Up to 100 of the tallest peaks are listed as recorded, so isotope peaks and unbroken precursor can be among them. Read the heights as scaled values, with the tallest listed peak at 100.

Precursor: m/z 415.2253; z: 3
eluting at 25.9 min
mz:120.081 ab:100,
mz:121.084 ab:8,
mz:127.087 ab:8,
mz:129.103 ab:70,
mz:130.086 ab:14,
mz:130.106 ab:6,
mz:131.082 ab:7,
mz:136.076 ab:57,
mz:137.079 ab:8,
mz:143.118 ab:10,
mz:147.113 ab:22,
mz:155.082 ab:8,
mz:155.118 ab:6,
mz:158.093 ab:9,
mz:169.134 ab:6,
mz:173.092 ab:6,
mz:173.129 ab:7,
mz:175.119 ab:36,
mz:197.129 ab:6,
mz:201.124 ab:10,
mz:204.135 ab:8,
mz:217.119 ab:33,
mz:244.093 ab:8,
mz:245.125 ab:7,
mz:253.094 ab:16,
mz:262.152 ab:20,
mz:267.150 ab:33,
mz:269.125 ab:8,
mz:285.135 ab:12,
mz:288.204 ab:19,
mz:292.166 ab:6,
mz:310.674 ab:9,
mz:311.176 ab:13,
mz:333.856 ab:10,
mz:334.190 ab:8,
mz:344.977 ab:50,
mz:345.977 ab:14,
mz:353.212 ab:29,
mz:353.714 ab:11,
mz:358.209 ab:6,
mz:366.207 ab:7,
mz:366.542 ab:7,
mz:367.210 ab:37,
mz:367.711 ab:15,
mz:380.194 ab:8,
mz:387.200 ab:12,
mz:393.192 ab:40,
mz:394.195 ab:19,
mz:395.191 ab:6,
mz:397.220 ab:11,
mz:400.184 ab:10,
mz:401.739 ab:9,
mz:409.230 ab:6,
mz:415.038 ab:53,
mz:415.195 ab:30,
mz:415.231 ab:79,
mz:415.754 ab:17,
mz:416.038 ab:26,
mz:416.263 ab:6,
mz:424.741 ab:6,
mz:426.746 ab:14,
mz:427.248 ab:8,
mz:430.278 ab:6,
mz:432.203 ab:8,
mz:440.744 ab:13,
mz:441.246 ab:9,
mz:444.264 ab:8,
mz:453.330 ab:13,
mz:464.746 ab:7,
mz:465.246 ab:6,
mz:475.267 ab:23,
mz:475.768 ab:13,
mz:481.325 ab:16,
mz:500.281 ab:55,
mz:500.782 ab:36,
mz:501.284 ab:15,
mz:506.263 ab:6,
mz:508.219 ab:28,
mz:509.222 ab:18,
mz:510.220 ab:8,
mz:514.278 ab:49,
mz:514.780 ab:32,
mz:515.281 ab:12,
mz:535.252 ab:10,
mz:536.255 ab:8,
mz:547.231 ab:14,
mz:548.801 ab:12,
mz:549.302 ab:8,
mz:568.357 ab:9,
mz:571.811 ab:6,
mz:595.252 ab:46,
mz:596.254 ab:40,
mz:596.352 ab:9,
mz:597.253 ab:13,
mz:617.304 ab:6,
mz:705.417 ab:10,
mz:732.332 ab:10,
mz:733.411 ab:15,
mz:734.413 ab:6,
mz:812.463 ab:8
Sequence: FFHDKRPVPT
Posterior probability: 99%
Formula: C59H86N16O14
Theoretical neutral mass: 1242.6509 Da
Observed mass: 1242.654 Da
Order not shown by the fragments: K5-P7, P9-T10
Interpreted peaks: imm(F) 120.08 | imm(F) 13C 121.08 | y2 217.12 | a2 267.15 | b3 432.20 | b7²⁺ 464.75 | b7²⁺ 13C 465.25 | y8²⁺ 475.27 | y8²⁺ 13C 475.77 | int. KRPV 481.33 | b8²⁺ 514.28 | b8²⁺ 13C 514.78 | b8²⁺ 13C2 515.28 | b4 547.23 | y9²⁺ 548.80 | y9²⁺ 13C 549.30 | y7 812.46
Probably co-isolated: YKNELSDMSR, charge 3, m/z 414.87; its peaks: y1 175.12 | y2 262.15 | b2 292.17 | y3 393.19 | y4 508.22 | b4 535.25 | y5 595.25

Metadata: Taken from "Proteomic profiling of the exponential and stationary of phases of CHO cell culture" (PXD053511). The analysed material came from Cricetulus griseus. The sample was digested using trypsin. Recorded with HCD fragmentation (instrument: Orbitrap Eclipse).